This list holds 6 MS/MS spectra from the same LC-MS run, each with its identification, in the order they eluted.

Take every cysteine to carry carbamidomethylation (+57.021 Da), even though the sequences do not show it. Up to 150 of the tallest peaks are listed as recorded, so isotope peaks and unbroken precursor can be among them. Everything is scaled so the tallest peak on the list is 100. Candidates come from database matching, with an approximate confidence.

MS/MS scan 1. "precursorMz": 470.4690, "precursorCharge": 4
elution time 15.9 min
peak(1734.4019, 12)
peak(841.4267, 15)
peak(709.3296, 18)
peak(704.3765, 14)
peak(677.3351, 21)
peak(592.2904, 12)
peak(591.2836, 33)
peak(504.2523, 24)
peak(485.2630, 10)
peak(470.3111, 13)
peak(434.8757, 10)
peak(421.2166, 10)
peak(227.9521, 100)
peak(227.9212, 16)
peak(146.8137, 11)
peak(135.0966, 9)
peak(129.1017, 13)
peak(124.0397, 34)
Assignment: GM[Oxidation]GSLDAM[Oxidation]DKHLSSQNR - strong
Bonds covered: 7 of 16
Residues whose order the peaks leave open: G1-L5, A7-D9, S14-R17
Fragment ions: 421.2166 -> y7++; 434.8757 -> y11+++; 485.2630 -> y8++; 504.2523 -> y4; 591.2836 -> y5; 592.2904 -> y5 isotope; 704.3765 -> y6; 709.3296 -> y12++; 841.4267 -> y7

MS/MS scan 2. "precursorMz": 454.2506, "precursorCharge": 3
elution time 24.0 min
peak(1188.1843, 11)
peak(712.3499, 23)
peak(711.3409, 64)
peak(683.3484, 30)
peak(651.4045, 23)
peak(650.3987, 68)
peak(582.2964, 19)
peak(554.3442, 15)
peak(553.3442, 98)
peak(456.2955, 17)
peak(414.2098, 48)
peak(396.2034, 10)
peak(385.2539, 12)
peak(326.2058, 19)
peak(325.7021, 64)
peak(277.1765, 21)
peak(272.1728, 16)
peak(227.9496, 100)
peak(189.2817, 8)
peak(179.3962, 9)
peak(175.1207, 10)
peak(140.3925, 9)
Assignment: ERQPAEPPAPLR - very strong
Bonds covered: 7 of 11
Residues whose order the peaks leave open: E1-Q3, P4-A5, P10-L11
Fragment ions: 175.1207 -> y1; 277.1765 -> y5++; 325.7021 -> y6++; 326.2058 -> y6++ isotope; 385.2539 -> y3; 396.2034 -> b3-H2O; 414.2098 -> b3; 456.2955 -> y4; 553.3442 -> y5; 554.3442 -> y5 isotope; 582.2964 -> b5; 650.3987 -> y6; 651.4045 -> y6 isotope; 683.3484 -> a6; 711.3409 -> b6; 712.3499 -> b6 isotope

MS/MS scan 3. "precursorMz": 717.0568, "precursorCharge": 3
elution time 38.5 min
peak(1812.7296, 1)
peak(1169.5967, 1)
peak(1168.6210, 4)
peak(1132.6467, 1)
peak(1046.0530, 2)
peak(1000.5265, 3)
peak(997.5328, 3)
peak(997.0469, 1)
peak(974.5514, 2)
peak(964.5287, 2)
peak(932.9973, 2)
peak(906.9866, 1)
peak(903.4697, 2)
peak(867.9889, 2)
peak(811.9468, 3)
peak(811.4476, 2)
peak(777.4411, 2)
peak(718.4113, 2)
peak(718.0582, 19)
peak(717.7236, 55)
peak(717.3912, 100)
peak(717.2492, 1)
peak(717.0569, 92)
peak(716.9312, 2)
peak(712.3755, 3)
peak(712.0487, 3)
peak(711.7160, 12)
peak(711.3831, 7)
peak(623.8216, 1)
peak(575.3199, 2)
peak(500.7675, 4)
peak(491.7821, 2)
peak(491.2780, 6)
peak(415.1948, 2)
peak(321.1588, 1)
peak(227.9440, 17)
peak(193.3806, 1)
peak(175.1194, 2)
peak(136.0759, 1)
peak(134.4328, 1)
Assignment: REELPSLRPAPPPISGGGYR - strong
Bonds covered: 7 of 19
From protein: Fibrinogen beta chain (Fgb, G5BML3)
Organism: Heterocephalus glaber
Residues whose order the peaks leave open: R1-E3, P5-R8, P9-A10, P12-I14, S15-Y19
Fragment ions: 136.0759 -> imm(Y); 175.1194 -> y1; 321.1588 -> y2-NH3; 415.1948 -> b3; 491.2780 -> b8++; 491.7821 -> b8++ isotope; 500.7675 -> y10++; 575.3199 -> b10++; 711.3831 -> parent-NH3+++; 711.7160 -> parent-NH3+++ isotope; 712.0487 -> parent-NH3+++ 2nd isotope; 717.0569 -> parent+++; 717.3912 -> parent+++ isotope; 717.7236 -> parent+++ 2nd isotope; 718.0582 -> parent+++ 3rd isotope; 777.4411 -> b14++; 811.4476 -> y16++; 811.9468 -> b15-H2O++; 867.9889 -> y17++; 903.4697 -> y9; 964.5287 -> b8-NH3; 1000.5265 -> y10; 1168.6210 -> y12

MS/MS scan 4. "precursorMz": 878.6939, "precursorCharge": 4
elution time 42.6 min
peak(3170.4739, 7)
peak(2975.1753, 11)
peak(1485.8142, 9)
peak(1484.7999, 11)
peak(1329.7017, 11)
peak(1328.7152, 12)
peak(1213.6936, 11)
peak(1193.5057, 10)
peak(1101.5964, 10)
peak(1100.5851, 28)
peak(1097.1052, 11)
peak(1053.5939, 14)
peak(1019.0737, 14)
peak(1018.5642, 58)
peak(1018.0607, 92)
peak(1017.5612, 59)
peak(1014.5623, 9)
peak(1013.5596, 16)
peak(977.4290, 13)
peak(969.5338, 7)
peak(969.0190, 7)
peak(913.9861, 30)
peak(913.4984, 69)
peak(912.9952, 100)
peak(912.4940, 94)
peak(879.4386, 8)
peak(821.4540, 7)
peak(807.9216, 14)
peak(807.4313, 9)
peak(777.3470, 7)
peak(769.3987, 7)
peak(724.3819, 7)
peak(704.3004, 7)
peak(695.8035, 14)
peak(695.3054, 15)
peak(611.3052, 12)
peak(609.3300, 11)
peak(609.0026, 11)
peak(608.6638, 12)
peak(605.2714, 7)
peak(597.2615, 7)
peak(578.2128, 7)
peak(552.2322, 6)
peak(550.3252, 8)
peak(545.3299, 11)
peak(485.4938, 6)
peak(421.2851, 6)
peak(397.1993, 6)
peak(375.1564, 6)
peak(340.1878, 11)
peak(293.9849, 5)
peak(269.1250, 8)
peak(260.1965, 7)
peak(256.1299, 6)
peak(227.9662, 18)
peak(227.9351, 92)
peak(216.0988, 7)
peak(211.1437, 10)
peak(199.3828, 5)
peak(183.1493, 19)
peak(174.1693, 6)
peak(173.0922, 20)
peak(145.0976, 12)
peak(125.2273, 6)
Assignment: TAEEM[Oxidation]KAAESGAQSAPLPLEGVDISPKQDEGVLK - strong
Bonds covered: 16 of 33
From protein: peptidylprolyl isomerase (FKBP4, A0A0P6JID0)
Organism: Heterocephalus glaber
Residues whose order the peaks leave open: T1-A2, E3-M5, K6-A7, A8-E9, S10-S14, P18-L19, G21-V22, P26-D29, E30-V32, L33-K34
Fragment ions: 145.0976 -> a2; 173.0922 -> b2; 183.1493 -> PL-CO internal; 211.1437 -> PL internal; 216.0988 -> QS internal; 256.1299 -> SAP internal; 260.1965 -> y2; 340.1878 -> PLE internal; 545.3299 -> y5; 550.3252 -> PLPLE internal; 552.2322 -> b11-H2O++; 578.2128 -> b5; 608.6638 -> y17+++; 609.0026 -> y17+++ isotope; 611.3052 -> PLEGVD internal; 695.3054 -> b14-H2O++; 695.8035 -> b14-H2O++ isotope; 704.3004 -> b14++; 777.3470 -> b7; 807.4313 -> y15++; 912.4940 -> y17++; 912.9952 -> y17++ isotope; 913.4984 -> y17++ 2nd isotope; 969.0190 -> y18++; 977.4290 -> b9; 1013.5596 -> y9; 1014.5623 -> y9 isotope; 1017.5612 -> y19++; 1018.0607 -> y19++ isotope; 1018.5642 -> y19++ 2nd isotope; 1019.0737 -> y19++ 3rd isotope; 1100.5851 -> y10; 1101.5964 -> y10 isotope; 1213.6936 -> y11; 1328.7152 -> y12; 1484.7999 -> y14; 1485.8142 -> y14 isotope

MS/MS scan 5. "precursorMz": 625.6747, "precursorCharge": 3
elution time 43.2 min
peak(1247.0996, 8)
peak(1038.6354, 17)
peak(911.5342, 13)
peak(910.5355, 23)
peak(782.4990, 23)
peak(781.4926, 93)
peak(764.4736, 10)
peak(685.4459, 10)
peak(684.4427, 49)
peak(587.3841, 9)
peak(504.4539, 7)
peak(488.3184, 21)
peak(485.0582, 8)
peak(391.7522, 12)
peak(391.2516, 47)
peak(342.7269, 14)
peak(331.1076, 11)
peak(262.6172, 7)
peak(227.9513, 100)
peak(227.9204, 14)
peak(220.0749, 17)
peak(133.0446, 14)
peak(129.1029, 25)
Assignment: CSTELFVKEPPVLVTR - strong
Bonds covered: 6 of 15
Residues whose order the peaks leave open: C1-V7, L13-R16
Fragment ions: 133.0446 -> a1; 220.0749 -> a2; 331.1076 -> b3-H2O; 342.7269 -> y6++; 391.2516 -> y7++; 391.7522 -> y7++ isotope; 488.3184 -> y4; 587.3841 -> y5; 684.4427 -> y6; 685.4459 -> y6 isotope; 764.4736 -> y7-NH3; 781.4926 -> y7; 782.4990 -> y7 isotope; 910.5355 -> y8; 911.5342 -> y8 isotope; 1038.6354 -> y9

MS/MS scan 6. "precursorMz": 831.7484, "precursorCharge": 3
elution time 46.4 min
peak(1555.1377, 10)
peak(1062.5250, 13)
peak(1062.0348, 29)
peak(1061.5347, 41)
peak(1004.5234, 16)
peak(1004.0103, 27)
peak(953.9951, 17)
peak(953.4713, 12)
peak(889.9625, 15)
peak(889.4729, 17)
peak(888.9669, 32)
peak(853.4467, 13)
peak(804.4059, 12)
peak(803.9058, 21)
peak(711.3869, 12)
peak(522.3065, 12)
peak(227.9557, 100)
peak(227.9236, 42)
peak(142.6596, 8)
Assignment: GTGGVDTEAVADVYDISNIDRIGR - strong
Bonds covered: 7 of 23
From protein: Creatine kinase S-type, mitochondrial (Ckmt2, A0AAX6SPK7)
Organism: Heterocephalus glaber
Residues whose order the peaks leave open: G1-V5, A11-D15, I16-R24
Fragment ions: 522.3065 -> y9++; 803.9058 -> y14++; 804.4059 -> y14++ isotope; 853.4467 -> y15++; 888.9669 -> y16++; 889.4729 -> y16++ isotope; 953.4713 -> y17++; 1004.0103 -> y18++; 1061.5347 -> y19++; 1062.0348 -> y19++ isotope

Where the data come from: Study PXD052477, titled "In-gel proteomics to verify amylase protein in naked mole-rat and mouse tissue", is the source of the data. The study covers Mus musculus and Heterocephalus glaber. The study asks how naked mole-rat hearts handle glycogen under anoxia and whether amylase protein is present in naked mole-rat and mouse organs. Heart, liver and brain homogenates from both species were separated by SDS-PAGE, and bands in the expected amylase size ranges were excised and analysed by proteomics to verify amylase. Experimental condition: extract: in-gel tryptic digest. Proteolysis was carried out with trypsin. Recorded with HCD fragmentation (instrument: Orbitrap Exploris 480).